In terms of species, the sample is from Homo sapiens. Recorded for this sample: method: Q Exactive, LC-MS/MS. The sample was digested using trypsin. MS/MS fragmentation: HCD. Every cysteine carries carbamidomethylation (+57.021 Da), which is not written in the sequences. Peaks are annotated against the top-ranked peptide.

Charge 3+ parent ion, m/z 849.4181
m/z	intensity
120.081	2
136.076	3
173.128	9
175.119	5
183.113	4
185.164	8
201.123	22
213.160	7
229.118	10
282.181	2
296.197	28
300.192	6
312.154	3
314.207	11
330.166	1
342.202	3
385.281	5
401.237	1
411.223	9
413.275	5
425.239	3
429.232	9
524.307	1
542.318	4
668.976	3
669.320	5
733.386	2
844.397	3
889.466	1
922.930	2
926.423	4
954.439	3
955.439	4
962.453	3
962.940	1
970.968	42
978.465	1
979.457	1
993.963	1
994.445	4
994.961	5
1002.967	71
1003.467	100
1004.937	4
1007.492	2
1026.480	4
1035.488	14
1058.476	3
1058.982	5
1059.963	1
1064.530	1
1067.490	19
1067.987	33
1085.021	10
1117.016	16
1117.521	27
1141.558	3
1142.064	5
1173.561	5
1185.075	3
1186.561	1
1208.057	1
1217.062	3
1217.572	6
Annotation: 120.081 (immonium F); 136.076 (immonium Y); 173.128 (a2); 175.119 (y1); 183.113 (b2-H2O); 201.123 (b2); 282.181 (SIV-H2O internal); 296.197 (b3-H2O); 300.192 (SIV internal); 312.154 (SLE-H2O internal); 314.207 (b3); 330.166 (SLE internal); 342.202 (IVE internal); 385.281 (a4); 413.275 (b4); 429.232 (SIVE internal); 524.307 (b5-H2O); 542.318 (b5); 733.386 (y6); 844.397 (y14++); 954.439 (y16++); 970.968 (y17-CH4SO++); 978.465 (y8); 993.963 (y17-H2O++); 994.445 (y17-NH3++); 1002.967 (y17++); 1003.467 (y17++ isotope); 1035.488 (y18-CH4SO++); 1058.476 (y18-H2O++); 1058.982 (y18-NH3++); 1067.490 (y18++); 1067.987 (y18++ isotope); 1085.021 (y19-CH4SO++); 1117.016 (y19++); 1117.521 (y19++ isotope); 1141.558 (y20-CH4SO++); 1142.064 (y20-CH4SO++ isotope); 1173.561 (y20++); 1186.561 (b21++)
Ranked matches: {"ISIVEPGYFRTGM[Oxidation]TNMTQSLER": "70%", "ISIVEPGYFRTGMTNM[Oxidation]TQSLER": "15%"}
The site of the modification is ambiguous.
Species: Homo sapiens
Measured neutral mass: 2545.232 Da